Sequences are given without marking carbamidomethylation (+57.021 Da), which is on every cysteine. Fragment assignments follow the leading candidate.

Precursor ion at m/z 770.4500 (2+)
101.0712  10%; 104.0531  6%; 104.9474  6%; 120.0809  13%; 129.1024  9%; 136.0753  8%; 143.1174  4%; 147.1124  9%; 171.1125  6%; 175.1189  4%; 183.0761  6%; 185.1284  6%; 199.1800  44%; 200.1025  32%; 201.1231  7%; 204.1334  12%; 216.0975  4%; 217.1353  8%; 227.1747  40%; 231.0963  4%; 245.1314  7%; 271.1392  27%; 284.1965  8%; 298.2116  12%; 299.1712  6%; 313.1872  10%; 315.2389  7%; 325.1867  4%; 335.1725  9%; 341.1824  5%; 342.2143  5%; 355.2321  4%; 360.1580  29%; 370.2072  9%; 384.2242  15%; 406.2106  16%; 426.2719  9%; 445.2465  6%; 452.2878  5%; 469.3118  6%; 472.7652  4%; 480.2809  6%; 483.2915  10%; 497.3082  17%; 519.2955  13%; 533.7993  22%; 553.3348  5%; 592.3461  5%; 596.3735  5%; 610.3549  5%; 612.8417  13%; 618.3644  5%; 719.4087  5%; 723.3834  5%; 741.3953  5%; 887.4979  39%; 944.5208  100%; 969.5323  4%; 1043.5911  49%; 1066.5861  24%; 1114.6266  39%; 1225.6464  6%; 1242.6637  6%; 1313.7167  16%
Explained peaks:
* 101.0712 = imm Q
* 104.0531 = imm M
* 129.1024 = y1-H2O
* 143.1174 = internal AV-CO
* 147.1124 = y1
* 171.1125 = internal AV
* 185.1284 = internal IA
* 199.1800 = a2
* 200.1025 = internal AQ
* 201.1231 = internal TV
* 204.1334 = y2
* 227.1747 = b2
* 271.1392 = internal AQA
* 284.1965 = internal VLA
* 298.2116 = b3
* 299.1712 = internal QAV
* 313.1872 = internal IAQ
* 325.1867 = internal AVGP
* 335.1725 = y3
* 370.2072 = internal AQAV
* 384.2242 = internal IAQA
* 406.2106 = y4
* 426.2719 = b4
* 469.3118 = a5
* 472.7652 = y10++
* 480.2809 = b5-NH3
* 497.3082 = b5
* 519.2955 = y5
* 553.3348 = internal PATVLA
* 596.3735 = b6
* 612.8417 = y13-H2O++
* 618.3644 = y6
* 719.4087 = y7
* 887.4979 = y9
* 944.5208 = y10
* 1043.5911 = y11
* 1114.6266 = y12
* 1225.6464 = y13-NH3
* 1313.7167 = y14
Putative peptide: LIAQAVGPATVLAMGK [0.99]
Elemental formula: C69H122N18O19S
Theoretical neutral mass: 1538.8854 Da
Precursor mass error: +0.0 ppm
From protein: Chalcone synthase (AXG93_2121s1030, A0A176WB84)
Position in protein: 25-40
Precursor neutral mass: 1538.885 Da
Stretches of unproven order: P8-A9

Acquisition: Origin (species): Marchantia polymorpha. Experimental condition: run type: fraction series; material: thallus with rhizoids; pooled conditions: Tak-1, Tak-2, Mpfer-1, Mpmri-1; extract: strong cation exchange fractionation; fraction: SCX fraction 5. Digestion protease: trypsin. These are HCD spectra acquired on Q Exactive Plus.